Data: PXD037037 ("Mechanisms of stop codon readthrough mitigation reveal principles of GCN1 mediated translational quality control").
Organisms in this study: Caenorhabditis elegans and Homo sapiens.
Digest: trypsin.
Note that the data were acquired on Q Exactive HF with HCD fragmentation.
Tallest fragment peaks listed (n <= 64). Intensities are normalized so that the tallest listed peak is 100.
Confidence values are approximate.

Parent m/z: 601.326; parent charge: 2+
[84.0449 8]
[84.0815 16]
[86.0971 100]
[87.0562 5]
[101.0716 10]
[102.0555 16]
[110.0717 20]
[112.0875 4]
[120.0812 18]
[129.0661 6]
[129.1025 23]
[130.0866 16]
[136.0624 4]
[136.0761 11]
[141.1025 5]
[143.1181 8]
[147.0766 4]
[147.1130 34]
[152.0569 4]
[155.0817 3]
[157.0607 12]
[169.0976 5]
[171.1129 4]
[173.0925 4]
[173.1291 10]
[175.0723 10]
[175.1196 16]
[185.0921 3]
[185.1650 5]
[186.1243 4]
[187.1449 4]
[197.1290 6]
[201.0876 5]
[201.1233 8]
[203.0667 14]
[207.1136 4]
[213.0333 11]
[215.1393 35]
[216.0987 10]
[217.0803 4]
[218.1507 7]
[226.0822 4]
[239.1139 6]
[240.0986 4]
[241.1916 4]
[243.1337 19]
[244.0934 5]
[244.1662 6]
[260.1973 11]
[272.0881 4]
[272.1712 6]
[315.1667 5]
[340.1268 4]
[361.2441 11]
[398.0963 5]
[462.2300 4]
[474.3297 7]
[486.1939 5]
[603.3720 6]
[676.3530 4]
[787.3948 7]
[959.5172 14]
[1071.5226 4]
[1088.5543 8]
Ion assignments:
84.0449	Imm-E-H2O
84.0815	Imm-K-NH3
86.0971	Imm-L/I
87.0562	Imm-N
101.0716	Imm-Q
102.0555	Imm-E
129.1025	y(1)-H2O
130.0866	y(1)-NH3
147.1130	y(1)
215.1393	a(2)
216.0987	EN-CO internal
226.0822	EN-H2O internal
243.1337	b(2)
244.0934	EN internal
260.1973	y(2)
361.2441	y(3)
474.3297	y(4)
486.1939	ENNQ internal
603.3720	y(5)
959.5172	y(8)
1088.5543	y(9)
Possible sequences: {"IENNQELTLK": "99%"}
Mods: none
Elemental formula: C51H88N14O19
Calculated monoisotopic mass: 1200.6350 Da
Intensity explained: 56%
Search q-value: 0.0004
Protein: ZZ-type domain-containing protein (sqst-1, Q22436)
Protein positions: 128-137
Taxon: Caenorhabditis elegans
Measured neutral mass: 1200.637 Da
Stretches of unproven order: N3-Q5